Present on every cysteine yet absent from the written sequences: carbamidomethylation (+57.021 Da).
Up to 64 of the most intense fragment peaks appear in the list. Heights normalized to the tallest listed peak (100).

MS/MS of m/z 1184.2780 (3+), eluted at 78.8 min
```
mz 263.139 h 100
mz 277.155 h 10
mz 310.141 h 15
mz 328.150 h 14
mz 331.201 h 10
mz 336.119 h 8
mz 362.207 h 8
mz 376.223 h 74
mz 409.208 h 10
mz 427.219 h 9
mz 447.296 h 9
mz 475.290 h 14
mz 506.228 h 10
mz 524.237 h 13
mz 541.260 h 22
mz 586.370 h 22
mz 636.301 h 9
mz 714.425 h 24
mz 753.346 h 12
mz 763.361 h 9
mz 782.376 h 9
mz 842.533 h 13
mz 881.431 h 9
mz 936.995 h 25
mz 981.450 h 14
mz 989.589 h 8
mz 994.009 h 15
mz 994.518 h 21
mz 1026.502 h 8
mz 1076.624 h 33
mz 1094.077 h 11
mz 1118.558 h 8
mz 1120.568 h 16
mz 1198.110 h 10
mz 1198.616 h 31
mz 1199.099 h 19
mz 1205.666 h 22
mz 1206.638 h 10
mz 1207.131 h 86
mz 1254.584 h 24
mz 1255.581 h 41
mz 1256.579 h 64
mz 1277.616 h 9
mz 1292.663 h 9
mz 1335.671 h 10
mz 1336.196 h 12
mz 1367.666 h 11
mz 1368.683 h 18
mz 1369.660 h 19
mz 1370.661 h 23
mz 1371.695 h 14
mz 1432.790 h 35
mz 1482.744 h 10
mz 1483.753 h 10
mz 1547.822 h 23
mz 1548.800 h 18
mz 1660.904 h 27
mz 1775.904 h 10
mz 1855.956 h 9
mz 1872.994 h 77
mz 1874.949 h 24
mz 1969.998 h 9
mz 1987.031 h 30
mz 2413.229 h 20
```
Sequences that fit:
  VYIVYGDASGIPETVNPDLDNLESFKQGQILR: 99%
Modified residues: none
Molecular formula: C159H248N40O52
Calculated mass: 3549.7991 Da
Precursor mass error: +3.7 ppm
Explained intensity: 65%
Bond coverage: 18 of 31
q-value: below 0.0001
Protein: Phosphatidylinositol-glycan-specific phospholipase D (DPMN_177083, A0A9D4E841)
Position in protein: 444-475
Protein's organism: Dreissena polymorpha
Residues the ladder does not order: V1-Y2, Y5-A8, S9-I11, P12-E13, T14-V15, N21-L22, G28-R32
Fragment ions: 263.139 [b2]; 1207.131 [y21++]; 1872.994 [y16]; 376.223 [b3]; 1432.790 [y12]; 1076.624 [y9]; 1198.616 [y21-NH3++]; 1987.031 [y17]; 1660.904 [y14]; 936.995 [y16++]; 714.425 [y6]; 1547.822 [y13]; 541.260 [internal PETVN]; 1205.666 [y10]; 586.370 [y5]; 994.518 [y17++ isotope]; 2413.229 [y21]; 1120.568 [b11-H2O]; 994.009 [y17++]; 310.141 [internal PET-H2O]; 475.290 [b4]; 328.150 [internal PET]; 842.533 [y7]; 1094.077 [y19++]; 1198.110 [y21-H2O++]; 277.155 [internal YI]; 1775.904 [b17]; 881.431 [b8]; 427.219 [internal PETV]; 1969.998 [y17-NH3]; 447.296 [a4]; 1855.956 [y16-NH3]; 336.119 [internal YGD]; 989.589 [y8]

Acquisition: Species of origin: Dreissena polymorpha. Proteogenomic study of zebra mussel hemolymph combining RNA-seq-derived protein databases with shotgun proteomics to discover immune proteins in hemocytes and plasma. Four hemolymph-derived protein samples were analysed. Protein digestion was performed with trypsin. Source instrument: Q Exactive.